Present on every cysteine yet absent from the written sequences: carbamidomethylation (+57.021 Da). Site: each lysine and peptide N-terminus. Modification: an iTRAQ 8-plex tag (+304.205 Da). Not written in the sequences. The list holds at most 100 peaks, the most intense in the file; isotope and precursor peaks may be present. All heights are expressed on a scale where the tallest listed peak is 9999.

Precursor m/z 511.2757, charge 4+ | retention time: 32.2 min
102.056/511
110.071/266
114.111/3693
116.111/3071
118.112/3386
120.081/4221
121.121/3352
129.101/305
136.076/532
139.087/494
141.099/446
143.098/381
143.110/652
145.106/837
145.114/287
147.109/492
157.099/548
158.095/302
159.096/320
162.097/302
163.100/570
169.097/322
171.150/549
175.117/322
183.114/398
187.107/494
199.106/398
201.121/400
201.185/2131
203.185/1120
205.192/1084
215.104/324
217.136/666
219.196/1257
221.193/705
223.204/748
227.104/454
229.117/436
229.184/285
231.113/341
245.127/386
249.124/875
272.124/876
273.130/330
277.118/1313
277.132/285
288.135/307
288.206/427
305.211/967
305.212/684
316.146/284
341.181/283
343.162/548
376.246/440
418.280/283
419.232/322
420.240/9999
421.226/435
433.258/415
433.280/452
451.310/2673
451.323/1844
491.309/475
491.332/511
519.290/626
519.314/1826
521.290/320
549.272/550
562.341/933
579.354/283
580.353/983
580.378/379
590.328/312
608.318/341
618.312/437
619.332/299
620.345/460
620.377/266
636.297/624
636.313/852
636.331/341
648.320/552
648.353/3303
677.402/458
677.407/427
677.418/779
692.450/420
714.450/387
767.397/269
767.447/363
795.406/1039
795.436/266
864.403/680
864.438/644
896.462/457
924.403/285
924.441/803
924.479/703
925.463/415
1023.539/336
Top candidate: DVEFEVVGDAPEK
Match probability: 99%
Precursor error: -4.5 ppm; Bond coverage: 9 of 12; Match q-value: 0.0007; Source protein: SUMO-activating enzyme subunit 2 (UBA2, A0ABI7XL37); Measured neutral mass: 2041.074 Da
Matched peaks:
- 451.32: y_1
- 580.35: y_2
- 677.42: y_3
- 420.24: b_1
- 519.31: b_2
- 648.35: b_3
- 795.41: b_4
- 924.48: b_5
- 1023.54: b_6
- 562.34: y_2-18
- 491.31: a_2
- 620.35: a_3
- 272.12: internal-VGD
- 343.16: internal-VGDA
- 102.06: immonium E
- 305.21: tag ion
- 114.11: reporter
- 116.11: reporter
- 118.11: reporter
- 121.12: reporter
- 273.13: internal-VGD M+1

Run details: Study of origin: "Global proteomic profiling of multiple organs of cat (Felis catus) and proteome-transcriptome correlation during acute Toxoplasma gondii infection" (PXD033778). Sample organism: Felis catus. Sample conditions: time: 7 days post-infection. The protease used was trypsin. Recorded on TripleTOF 5600.